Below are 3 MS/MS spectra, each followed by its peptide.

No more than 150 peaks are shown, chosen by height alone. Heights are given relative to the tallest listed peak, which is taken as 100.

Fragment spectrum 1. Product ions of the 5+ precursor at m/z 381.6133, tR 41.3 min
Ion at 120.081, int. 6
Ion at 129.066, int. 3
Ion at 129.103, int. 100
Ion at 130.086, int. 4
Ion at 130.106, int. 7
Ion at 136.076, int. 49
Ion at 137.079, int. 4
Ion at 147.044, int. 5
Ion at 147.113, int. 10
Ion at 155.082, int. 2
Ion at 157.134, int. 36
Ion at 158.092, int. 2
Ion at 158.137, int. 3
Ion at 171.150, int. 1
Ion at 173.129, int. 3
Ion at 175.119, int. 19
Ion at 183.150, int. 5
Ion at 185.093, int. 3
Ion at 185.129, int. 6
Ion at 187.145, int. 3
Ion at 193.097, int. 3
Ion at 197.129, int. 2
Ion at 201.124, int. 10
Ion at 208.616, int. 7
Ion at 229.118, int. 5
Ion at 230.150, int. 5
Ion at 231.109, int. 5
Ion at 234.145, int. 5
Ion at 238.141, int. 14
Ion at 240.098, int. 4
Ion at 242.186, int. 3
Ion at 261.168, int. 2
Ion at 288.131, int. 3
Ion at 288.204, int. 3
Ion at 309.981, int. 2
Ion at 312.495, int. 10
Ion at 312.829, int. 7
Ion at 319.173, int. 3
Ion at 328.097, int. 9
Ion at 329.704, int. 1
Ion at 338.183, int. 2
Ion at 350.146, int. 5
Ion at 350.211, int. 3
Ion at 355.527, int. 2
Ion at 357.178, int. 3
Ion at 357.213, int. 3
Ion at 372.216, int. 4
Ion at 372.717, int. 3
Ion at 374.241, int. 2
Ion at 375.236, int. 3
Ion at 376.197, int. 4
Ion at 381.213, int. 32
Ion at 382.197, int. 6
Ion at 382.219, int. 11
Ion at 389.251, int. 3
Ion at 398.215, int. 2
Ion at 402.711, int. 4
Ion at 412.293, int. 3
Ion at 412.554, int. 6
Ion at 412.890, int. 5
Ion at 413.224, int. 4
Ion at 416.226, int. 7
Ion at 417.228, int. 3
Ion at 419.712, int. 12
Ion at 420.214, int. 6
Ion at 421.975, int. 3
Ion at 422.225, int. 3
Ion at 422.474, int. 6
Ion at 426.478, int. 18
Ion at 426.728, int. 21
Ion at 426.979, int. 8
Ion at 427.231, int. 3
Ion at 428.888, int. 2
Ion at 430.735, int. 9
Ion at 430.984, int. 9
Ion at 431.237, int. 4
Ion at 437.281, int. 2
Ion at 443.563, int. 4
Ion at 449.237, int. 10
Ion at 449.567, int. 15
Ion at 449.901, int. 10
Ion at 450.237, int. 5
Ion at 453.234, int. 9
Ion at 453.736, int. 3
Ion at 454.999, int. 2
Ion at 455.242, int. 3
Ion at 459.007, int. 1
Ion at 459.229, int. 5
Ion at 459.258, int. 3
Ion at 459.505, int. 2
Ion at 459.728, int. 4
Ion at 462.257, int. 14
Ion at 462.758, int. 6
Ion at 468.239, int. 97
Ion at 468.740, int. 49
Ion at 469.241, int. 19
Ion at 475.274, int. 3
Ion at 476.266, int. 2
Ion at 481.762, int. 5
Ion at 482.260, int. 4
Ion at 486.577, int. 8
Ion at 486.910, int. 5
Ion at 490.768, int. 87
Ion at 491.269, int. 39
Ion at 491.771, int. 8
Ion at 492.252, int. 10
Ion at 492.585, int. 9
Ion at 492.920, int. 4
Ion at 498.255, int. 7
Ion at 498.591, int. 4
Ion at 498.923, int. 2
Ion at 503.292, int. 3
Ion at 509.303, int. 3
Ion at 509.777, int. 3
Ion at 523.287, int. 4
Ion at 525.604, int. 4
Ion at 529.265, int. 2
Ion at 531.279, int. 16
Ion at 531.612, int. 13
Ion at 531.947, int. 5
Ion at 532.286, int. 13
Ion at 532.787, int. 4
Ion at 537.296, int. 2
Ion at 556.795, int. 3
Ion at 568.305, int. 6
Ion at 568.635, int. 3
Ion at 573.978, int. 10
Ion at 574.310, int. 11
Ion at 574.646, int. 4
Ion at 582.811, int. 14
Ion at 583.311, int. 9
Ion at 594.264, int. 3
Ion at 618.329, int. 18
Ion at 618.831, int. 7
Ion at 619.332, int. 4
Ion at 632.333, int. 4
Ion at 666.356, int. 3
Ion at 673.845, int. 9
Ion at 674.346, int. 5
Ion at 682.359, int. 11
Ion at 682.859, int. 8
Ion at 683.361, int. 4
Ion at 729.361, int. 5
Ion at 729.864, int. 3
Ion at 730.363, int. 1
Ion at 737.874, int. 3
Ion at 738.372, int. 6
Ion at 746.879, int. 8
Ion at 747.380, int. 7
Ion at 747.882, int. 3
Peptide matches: {"AIKVEQATKPSFESGRR": "high, 99%"}
Monoisotopic mass: 1903.0276 Da
Error: +1.3 ppm
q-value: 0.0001
Protein's organism: Homo sapiens
Fragment matches: imm. F at 120.08, y(3)^3 at 130.09, a(2) at 157.13, y(1)-NH3 at 158.09, a(2) 13C at 158.14, y(1) at 175.12, b(2) at 185.13, y(4)^2 at 238.14, y(8)^3 at 312.50, y(8)^3 13C at 312.83, y(14)^5 at 319.17, internal VEQ at 357.18, internal KVE at 357.21, y(6)^2 at 376.20, b(4) at 412.29, y(11)^3 at 412.55, y(11)^3 13C at 412.89, y(11)^3 13C2 at 413.22, y(7)^2 at 419.71, y(7)^2 13C at 420.21, y(12)^3 at 455.24, y(8)-H2O^2 at 459.23, y(8)-H2O^2 13C at 459.73, y(8)^2 at 468.24, y(8)^2 13C at 468.74, y(8)^2 13C2 at 469.24, y(4) at 475.27, y(13)^3 at 498.26, y(13)^3 13C at 498.59, y(13)^3 13C2 at 498.92, y(14)^3 at 531.28, y(14)^3 13C at 531.61, y(14)^3 13C2 at 531.95, y(15)^3 at 573.98, y(15)^3 13C at 574.31, y(15)^3 13C2 at 574.65, y(10)^2 at 582.81, y(10)^2 13C at 583.31, y(11)^2 at 618.33, y(11)^2 13C at 618.83, y(11)^2 13C2 at 619.33, y(12)-NH3^2 at 673.85, y(12)-NH3^2 13C at 674.35, y(12)^2 at 682.36, y(12)^2 13C at 682.86, y(12)^2 13C2 at 683.36, y(13)-H2O^2 at 737.87, y(13)-NH3^2 at 738.37, y(13)^2 at 746.88, y(13)^2 13C at 747.38, y(13)^2 13C2 at 747.88

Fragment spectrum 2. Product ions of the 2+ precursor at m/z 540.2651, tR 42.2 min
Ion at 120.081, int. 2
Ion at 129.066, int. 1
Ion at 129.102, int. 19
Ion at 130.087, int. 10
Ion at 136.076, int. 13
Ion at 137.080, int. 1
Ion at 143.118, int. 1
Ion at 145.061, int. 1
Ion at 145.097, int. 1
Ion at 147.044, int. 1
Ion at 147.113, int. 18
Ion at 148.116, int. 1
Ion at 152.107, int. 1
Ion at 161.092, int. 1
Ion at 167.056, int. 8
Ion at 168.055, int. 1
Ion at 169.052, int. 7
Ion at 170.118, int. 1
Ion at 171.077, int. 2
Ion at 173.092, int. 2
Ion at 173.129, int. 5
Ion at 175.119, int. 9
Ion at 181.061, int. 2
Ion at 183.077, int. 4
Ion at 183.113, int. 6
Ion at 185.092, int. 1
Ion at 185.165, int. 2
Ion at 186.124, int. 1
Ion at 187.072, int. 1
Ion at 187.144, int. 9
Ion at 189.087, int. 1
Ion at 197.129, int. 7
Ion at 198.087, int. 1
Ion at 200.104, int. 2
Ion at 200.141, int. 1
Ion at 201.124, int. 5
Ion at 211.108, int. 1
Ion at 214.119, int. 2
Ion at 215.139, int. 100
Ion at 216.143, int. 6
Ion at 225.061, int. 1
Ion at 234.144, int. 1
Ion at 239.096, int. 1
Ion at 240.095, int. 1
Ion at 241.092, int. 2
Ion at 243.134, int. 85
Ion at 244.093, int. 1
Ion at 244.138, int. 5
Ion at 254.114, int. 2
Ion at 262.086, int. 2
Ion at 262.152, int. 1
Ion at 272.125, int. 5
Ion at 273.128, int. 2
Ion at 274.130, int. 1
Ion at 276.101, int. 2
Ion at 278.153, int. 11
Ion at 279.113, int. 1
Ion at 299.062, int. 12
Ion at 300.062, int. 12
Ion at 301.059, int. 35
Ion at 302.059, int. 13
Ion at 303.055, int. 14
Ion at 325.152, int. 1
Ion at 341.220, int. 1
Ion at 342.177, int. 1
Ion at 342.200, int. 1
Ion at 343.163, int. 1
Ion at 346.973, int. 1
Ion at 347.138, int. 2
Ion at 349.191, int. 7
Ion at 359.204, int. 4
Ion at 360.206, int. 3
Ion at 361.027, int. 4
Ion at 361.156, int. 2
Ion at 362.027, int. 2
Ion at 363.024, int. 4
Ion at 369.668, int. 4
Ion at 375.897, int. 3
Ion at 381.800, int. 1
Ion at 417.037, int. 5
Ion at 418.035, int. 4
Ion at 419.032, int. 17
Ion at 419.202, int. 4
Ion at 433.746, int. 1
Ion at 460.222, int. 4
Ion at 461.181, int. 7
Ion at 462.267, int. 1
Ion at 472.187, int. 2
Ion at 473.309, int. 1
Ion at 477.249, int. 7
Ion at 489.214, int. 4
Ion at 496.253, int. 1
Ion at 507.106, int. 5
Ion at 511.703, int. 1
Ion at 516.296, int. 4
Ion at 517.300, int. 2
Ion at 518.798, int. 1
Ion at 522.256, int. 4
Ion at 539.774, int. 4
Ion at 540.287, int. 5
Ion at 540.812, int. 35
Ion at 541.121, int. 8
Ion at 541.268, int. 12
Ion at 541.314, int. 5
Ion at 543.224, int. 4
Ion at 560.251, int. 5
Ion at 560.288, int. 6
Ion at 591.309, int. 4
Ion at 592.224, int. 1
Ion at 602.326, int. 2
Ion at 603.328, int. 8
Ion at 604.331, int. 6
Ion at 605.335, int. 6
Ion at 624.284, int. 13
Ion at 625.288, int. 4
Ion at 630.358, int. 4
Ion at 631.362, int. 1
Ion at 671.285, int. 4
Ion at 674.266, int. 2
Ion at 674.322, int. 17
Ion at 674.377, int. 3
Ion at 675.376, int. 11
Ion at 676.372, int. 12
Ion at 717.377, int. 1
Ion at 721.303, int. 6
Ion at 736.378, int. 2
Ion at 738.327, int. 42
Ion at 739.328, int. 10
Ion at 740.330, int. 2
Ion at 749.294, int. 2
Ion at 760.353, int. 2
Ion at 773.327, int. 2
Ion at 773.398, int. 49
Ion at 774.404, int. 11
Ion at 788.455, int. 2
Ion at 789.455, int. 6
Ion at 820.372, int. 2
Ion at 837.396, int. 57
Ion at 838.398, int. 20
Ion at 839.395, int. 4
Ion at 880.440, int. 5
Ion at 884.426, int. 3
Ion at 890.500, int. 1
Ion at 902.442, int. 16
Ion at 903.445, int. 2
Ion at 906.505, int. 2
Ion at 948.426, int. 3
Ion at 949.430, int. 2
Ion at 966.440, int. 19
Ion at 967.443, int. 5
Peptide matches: {"LEVNM(ox)QAMK": "high, 99%"}
Monoisotopic mass: 1078.5151 Da
Error: +0.5 ppm
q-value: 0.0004
Protein's organism: Homo sapiens
Fragment matches: y(1)-H2O at 129.10, y(1)-NH3 at 130.09, y(1) at 147.11, y(1) 13C at 148.12, internal VN-CO at 186.12, internal QA at 200.10, internal VN at 214.12, a(2) at 215.14, a(2) 13C at 216.14, b(2) at 243.13, b(2) 13C at 244.14, internal NM(ox) at 262.09, internal M(ox)Q at 276.10, y(2) at 278.15, internal EVN-H2O at 325.15, b(3) at 342.20, internal EVN at 343.16, internal M(ox)QA at 347.14, y(3) at 349.19, y(6)-NH3^2 at 361.16, y(6)^2 at 369.67, y(7)^2 at 419.20, y(4)-NH3 at 460.22, internal NM(ox)QA at 461.18, y(4) at 477.25, internal VNM(ox)Q at 489.21, y(5)-CH4SO at 560.29, y(5) at 624.28, y(5) 13C at 625.29, y(6)-NH3 at 721.30, y(6) at 738.33, y(6) 13C at 739.33, y(6) 13C2 at 740.33, y(7)-CH4SO at 773.40, y(7)-CH4SO 13C at 774.40, y(7)-NH3 at 820.37, y(7) at 837.40, y(7) 13C at 838.40, y(7) 13C2 at 839.40, y(8)-CH4SO at 902.44, y(8)-CH4SO 13C at 903.45, y(8)-H2O at 948.43, y(8)-H2O 13C at 949.43, y(8) at 966.44, y(8) 13C at 967.44

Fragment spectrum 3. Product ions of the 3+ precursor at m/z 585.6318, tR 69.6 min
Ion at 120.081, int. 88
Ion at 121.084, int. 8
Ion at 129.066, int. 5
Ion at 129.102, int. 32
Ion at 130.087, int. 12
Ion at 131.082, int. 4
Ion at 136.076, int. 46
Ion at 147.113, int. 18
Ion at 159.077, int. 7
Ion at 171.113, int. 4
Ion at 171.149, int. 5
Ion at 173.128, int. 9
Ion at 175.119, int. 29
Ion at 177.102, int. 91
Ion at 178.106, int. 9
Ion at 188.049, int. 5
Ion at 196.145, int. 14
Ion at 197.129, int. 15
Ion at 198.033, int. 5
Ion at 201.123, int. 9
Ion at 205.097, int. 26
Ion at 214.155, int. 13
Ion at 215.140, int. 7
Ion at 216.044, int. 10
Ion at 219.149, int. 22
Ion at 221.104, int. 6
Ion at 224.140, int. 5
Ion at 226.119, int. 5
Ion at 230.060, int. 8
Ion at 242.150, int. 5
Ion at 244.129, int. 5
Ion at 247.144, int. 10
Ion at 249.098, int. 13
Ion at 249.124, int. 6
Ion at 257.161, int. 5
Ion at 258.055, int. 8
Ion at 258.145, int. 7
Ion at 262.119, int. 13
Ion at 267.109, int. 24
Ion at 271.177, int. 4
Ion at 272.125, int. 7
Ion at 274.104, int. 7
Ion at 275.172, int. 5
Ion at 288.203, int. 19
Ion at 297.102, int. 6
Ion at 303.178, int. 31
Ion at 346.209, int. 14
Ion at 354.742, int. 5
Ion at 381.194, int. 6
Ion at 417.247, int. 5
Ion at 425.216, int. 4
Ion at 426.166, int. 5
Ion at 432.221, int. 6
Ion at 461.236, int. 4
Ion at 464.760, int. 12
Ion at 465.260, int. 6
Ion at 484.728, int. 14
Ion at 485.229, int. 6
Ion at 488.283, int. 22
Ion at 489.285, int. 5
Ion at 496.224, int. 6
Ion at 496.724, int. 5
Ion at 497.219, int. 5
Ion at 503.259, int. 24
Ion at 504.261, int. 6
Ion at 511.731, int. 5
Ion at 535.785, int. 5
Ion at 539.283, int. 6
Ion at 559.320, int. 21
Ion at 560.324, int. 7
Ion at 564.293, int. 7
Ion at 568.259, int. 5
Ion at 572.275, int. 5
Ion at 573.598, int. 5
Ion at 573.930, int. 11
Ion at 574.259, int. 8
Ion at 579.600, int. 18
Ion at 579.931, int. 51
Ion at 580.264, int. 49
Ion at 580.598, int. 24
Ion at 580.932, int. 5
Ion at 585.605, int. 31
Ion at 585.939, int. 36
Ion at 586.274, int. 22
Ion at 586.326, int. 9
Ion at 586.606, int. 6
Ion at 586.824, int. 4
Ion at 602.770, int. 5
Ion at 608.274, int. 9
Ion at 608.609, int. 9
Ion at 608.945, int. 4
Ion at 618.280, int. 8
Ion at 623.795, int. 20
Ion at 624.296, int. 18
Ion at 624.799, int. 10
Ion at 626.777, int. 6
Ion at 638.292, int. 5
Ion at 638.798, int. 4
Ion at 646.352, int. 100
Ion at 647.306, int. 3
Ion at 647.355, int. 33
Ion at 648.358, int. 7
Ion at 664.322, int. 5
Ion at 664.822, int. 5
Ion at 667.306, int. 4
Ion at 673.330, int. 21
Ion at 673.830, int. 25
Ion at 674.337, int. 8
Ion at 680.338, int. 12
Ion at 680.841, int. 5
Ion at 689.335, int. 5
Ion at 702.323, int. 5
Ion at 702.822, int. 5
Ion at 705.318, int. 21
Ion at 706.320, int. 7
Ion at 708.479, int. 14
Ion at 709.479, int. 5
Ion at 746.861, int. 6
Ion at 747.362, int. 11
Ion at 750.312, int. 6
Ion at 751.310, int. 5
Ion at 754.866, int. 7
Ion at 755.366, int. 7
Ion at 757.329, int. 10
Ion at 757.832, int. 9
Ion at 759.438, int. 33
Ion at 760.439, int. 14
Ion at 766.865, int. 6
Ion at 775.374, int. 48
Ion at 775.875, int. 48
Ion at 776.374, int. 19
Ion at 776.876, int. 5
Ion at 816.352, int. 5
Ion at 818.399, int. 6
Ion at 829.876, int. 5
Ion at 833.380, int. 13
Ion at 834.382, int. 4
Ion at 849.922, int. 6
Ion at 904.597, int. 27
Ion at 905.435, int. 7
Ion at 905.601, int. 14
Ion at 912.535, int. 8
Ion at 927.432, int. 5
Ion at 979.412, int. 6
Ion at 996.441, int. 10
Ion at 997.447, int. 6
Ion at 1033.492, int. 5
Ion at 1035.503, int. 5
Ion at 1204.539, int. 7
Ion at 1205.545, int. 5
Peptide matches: {"VFDKDGNGYISAAELR": "fairly high, 95%"}
Monoisotopic mass: 1753.8635 Da
Error: +5.7 ppm
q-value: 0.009
Protein's organism: Homo sapiens
Fragment matches: imm. F at 120.08, imm. F 13C at 121.08, imm. Y at 136.08, y(1) at 175.12, a(2) at 219.15, b(2) at 247.14, y(2)-NH3 at 271.18, internal AAE at 272.13, y(2) at 288.20, y(3) at 417.25, y(4) at 488.28, y(4) 13C at 489.29, y(5) at 559.32, y(5) 13C at 560.32, y(6) at 646.35, y(6) 13C at 647.36, y(6) 13C2 at 648.36, y(14)^2 at 754.87, y(14)^2 13C at 755.37, y(7) at 759.44, y(7) 13C at 760.44, b(8)-NH3 at 816.35, b(8) at 833.38, b(8) 13C at 834.38, b(9)-NH3 at 979.41, b(9) at 996.44, b(9) 13C at 997.45

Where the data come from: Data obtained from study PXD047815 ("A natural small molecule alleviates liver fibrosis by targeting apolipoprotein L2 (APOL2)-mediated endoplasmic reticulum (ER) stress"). The sample was obtained from Homo sapiens. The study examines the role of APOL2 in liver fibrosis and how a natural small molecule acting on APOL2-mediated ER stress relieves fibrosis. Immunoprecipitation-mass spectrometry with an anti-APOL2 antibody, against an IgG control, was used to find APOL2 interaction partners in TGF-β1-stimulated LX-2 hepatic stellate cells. Recorded for this sample: strain: LX-2; material: cell lysate; treatment: TGF-β1. Enzyme used for proteolysis: trypsin. Fragment spectra were generated by HCD and measured on Q Exactive.